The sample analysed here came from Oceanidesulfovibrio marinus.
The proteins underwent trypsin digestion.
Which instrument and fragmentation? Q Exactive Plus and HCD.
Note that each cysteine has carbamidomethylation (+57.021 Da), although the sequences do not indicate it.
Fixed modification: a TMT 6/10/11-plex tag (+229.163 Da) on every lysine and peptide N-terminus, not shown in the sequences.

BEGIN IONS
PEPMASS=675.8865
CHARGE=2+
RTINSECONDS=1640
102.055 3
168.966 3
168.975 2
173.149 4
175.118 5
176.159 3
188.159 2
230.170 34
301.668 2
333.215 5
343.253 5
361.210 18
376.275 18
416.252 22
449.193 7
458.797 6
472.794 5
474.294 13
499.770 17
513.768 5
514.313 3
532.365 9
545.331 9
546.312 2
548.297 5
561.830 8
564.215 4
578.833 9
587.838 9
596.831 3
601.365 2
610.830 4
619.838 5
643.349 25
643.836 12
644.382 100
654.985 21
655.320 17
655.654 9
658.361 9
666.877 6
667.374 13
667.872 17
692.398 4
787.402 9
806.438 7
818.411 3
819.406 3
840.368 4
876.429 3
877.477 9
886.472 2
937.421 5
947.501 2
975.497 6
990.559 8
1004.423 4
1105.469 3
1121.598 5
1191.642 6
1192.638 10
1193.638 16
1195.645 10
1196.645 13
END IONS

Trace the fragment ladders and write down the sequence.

For precursor m/z 675.8865 and charge 2+: neutral mass 1349.758 Da.

The y ladder begins at 19.018 (water plus a proton) and is read from the C-terminus:
y1 376.275: +357.257 = K(+229.16)
y? 532.365: +156.090 = a gap that could be R, or G + V
y? 692.398: +160.033 = C(+57.02)
y? 806.438: +114.040 = N
y? 877.477: +71.039 = A
y? 990.559: +113.082 = L/I
What is left from the last y ion to MH+: 360.21 = M with the terminal +229.16

Start at 1.007 (a proton) and follow the b series from the N-terminus:
b1 361.210: +360.203 = M with the terminal +229.16
b2 474.294: +113.084 = L/I
b3 545.331: +71.037 = A
b5 819.406: +274.075 = a gap that could be C(+57.02) + N
b6 876.429: +57.023 = G
b7 975.497: +99.068 = V
The gap from the last b ion to the whole peptide (MH+, less water) is 357.26, which corresponds to K(+229.16)

The spectrum matches MLANCGVK, whose calculated mass is 1349.757 Da. These steps cannot tell L from I.

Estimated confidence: very strong, 99%
What each peak is:
  230.170 tag ion
  333.215 a1+
  361.210 b1+
  376.275 y1+
  474.294 b2+
  532.365 y3+
  545.331 b3+
  666.877 precursor-H2O++
  667.374 precursor-NH3++
  667.872 precursor-NH3++ isotope
  692.398 y4+
  806.438 y5+
  819.406 b5+
  876.429 b6+
  877.477 y6+
  947.501 a7+
  975.497 b7+
  990.559 y7+